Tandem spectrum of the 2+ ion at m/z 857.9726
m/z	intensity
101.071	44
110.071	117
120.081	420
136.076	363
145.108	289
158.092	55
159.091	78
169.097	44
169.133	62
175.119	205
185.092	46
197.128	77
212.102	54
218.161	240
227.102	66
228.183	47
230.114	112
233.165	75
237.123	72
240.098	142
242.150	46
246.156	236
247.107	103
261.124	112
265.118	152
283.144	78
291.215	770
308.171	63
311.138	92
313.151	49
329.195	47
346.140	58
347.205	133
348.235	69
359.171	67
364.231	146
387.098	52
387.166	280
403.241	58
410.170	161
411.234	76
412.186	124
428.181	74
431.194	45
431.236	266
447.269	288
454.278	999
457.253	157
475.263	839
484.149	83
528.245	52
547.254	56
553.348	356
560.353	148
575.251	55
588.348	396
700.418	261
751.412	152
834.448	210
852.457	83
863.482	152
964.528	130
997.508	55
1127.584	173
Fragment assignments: y1+ +K(itraq4) (291.22); y2+ +Y (454.28); y3+ +V (553.35); y4+ +F (700.42); y5+ +Y (863.48); y6+ +T (964.53); y7+ +Y (1127.58); b1+ +(itraq4)-T (246.16); b2+ +T (347.21); b3+ +Q (475.26); b4+ +I (588.35); b5+ +Y (751.41); b6+ +T (852.46); b2-H2O+ (329.20); b3-H2O+ (457.25); b6-H2O+ (834.45); b7-H2O+ (997.51); a1+ (218.16); a3+ (447.27); a4+ (560.35); int TQ-H2O (212.10); int TQ (230.11); int YT-CO (237.12); int QI (242.15); int YT-H2O (247.11); int YT (265.12); int YF-CO (283.14); int YF (311.14); int YTY-H2O (410.17); int TYF (412.19); int YTY (428.18); int YTYF (575.25); imm. Q (101.07); imm. F (120.08); imm. Y (136.08); intact tag (145.11)
Assignment: (itraq4)-TTQIYTYFVYK(itraq4) 90%
PTMs: an iTRAQ 4-plex tag on the N-terminus and an iTRAQ 4-plex tag on K11 | Error: +5.0 ppm | Intensity explained: 76% | Bonds covered: 10 of 10 | Protein's organism: Mus musculus

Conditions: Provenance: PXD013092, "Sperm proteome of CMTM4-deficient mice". The sample under study is from Mus musculus. Sample conditions: material: sperm; itraq mix: Cmtm4 knockout and wild type. Peptides were generated by digestion with trypsin. Data acquired on Q Exactive.